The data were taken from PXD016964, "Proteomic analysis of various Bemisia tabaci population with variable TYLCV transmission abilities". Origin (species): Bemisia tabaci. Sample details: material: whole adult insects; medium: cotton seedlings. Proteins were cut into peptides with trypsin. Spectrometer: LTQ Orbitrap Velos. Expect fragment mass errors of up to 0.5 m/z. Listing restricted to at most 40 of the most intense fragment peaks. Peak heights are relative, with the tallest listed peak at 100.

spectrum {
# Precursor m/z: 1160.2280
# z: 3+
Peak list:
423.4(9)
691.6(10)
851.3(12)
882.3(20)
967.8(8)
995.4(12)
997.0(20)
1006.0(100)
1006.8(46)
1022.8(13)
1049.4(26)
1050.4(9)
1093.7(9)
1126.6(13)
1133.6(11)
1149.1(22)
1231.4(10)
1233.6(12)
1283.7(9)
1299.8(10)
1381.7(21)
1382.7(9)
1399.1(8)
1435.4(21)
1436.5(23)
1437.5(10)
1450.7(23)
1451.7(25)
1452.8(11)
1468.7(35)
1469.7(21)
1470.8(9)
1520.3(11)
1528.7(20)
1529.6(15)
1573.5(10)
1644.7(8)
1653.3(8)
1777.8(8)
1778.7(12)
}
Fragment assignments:
882.3  y8
995.4  y9 +L
1231.4  y11 +C[Methylthio]S
1435.4  y13 +GF
851.3  y15²⁺ +EH
1006.0  y18²⁺ +PPD
1049.4  y19²⁺ +S
1381.7  b12
691.6  b12²⁺
1468.7  b13 +S
1777.8  b16 +PPD
1022.8  b18²⁺ +EH
1528.7  b28²⁺
997.0  y18-H2O²⁺
1450.7  b13-H2O
1451.7  b13-NH3
1233.6  b22-H2O²⁺
1126.6  a10
1382.7  b12 13C
1436.5  y13 13C
1452.8  b13-NH3 13C
1469.7  b13 13C
Possible identities:
1) KIFRPNVSIVQVSPPDEHGFC[Methylthio]SLGTSVDC[Methylthio]VR (fairly high)
Modified residues: methylthio (MMTS) blocking on C21 and methylthio (MMTS) blocking on C29
Bonds covered: 8 of 30
Source protein: Acetyl-CoA hydrolase (BEMITA_LOCUS14144, A0A9P0AP05)
Species: Bemisia tabaci
Precursor neutral mass: 3477.662 Da
Order taken from the database: K1-V12, P14-D16, E17-H18, G19-F20, C21-S22, G24-D28, C29-R31